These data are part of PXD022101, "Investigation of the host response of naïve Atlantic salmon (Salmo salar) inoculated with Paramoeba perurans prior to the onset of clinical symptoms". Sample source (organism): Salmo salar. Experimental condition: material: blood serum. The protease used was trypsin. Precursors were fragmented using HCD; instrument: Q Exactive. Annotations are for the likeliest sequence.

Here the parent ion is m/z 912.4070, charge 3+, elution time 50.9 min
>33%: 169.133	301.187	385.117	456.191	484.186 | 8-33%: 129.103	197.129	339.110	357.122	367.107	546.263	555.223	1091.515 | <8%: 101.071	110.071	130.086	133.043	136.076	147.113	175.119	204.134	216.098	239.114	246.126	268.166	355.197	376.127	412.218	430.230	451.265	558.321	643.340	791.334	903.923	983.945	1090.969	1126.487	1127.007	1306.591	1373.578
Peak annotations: 101.071 = Q immonium | 129.103 = y1-H2O | 130.086 = y1-NH3 | 133.043 = C(cam) immonium | 147.113 = y1 | 169.133 = PV-CO internal | 197.129 = PV internal | 204.134 = y2 | 216.098 = SQ internal | 268.166 = PVA internal | 301.187 = y3 | 355.197 = KEP internal | 357.122 = a4 | 367.107 = b4-H2O | 376.127 = SQC[+57.0215] internal | 385.117 = b4 | 412.218 = y4-H2O | 430.230 = y4 | 456.191 = a5 | 484.186 = b5 | 546.263 = y9 2+ | 555.223 = b6 | 558.321 = y5 | 791.334 = PEC[+57.0215]FKE internal | 1091.515 = y9
First choice: C[+39.9949]GSPVASQC[+57.0215]IDGTLNTPEC[+57.0215]FKEPGK (very weak)
Neutral mass: 2734.199 Da